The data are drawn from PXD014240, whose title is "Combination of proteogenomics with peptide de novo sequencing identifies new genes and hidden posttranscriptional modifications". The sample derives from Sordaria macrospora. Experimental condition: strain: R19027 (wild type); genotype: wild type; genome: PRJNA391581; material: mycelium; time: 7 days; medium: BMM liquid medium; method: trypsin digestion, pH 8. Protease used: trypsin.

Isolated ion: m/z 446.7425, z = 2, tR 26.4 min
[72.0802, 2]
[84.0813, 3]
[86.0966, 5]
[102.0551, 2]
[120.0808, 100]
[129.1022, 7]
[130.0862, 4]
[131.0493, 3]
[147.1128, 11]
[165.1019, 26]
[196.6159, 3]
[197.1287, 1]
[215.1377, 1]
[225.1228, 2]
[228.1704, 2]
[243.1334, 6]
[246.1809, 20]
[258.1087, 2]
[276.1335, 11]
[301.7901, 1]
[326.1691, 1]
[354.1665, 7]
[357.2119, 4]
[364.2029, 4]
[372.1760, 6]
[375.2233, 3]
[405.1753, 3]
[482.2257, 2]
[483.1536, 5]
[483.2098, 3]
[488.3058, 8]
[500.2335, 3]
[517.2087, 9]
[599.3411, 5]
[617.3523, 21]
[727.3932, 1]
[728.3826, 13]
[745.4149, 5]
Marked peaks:
* 120.08 = imm F
* 617.35 = y5
* 246.18 = y2
* 728.38 = y6-NH3
* 147.11 = y1
* 276.13 = b2
* 488.31 = y4
* 129.10 = y1-H2O
* 354.17 = int ELE-H2O
* 372.18 = int ELE
* 243.13 = int EL
* 599.34 = y5-H2O
* 745.41 = y6
* 86.10 = imm L/I
* 364.20 = y6-H2O++
* 130.09 = y1-NH3
* 357.21 = y3-H2O
* 375.22 = y3
* 84.08 = imm K-NH3
* 405.18 = b3
* 500.23 = int QELE
* 102.06 = imm E
* 225.12 = int EL-H2O
* 72.08 = imm V
* 228.17 = y2-H2O
* 258.11 = int QE
* 215.14 = int EL-CO
* 727.39 = y6-H2O
Plausible peptides:
1. FQELEVK - 0.99
Mods: none; Precursor error: +0.3 ppm; Explained intensity: 83%; Backbone bonds with an ion: 6 of 6; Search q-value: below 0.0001; Source protein: Uncharacterized protein (SMACR_03465, A0A8S8ZXP4); Position in protein: 799-805; Precursor neutral mass: 891.470 Da